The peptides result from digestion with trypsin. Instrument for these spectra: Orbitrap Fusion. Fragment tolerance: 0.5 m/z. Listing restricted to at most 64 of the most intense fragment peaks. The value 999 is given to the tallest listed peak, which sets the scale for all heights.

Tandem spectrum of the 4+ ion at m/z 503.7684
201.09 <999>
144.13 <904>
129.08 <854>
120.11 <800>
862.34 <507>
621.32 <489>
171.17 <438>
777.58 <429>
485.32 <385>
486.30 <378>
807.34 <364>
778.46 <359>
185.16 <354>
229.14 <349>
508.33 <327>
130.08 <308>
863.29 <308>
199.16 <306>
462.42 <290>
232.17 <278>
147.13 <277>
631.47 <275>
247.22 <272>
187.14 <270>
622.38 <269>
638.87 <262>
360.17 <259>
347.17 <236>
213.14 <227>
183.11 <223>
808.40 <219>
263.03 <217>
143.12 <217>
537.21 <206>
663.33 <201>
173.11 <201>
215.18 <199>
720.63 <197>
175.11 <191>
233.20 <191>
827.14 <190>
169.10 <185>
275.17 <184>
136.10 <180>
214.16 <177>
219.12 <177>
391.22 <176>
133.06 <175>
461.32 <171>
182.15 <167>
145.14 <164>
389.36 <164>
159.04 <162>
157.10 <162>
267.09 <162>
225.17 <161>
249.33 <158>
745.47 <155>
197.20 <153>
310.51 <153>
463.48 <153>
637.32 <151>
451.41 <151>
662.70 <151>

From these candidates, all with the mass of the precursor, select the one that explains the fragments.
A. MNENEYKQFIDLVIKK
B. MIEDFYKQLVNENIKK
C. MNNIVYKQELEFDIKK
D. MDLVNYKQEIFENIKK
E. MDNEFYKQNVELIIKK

D
In terms of matched b and y ions, the counts are 6 for A, 8 for B, 9 for C, 13 for D and 7 for E.

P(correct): 0.99
Labelled peaks: y1 (147.13), y2 (275.17), y5 (631.47), y10²⁺ (638.87), y11²⁺ (720.63), y12²⁺ (777.58), y13²⁺ (827.14), b2 (247.22), b3 (360.17), y1-H2O (129.08), b2-H2O (229.14), a2 (219.12), immonium F (120.11), immonium Y (136.10)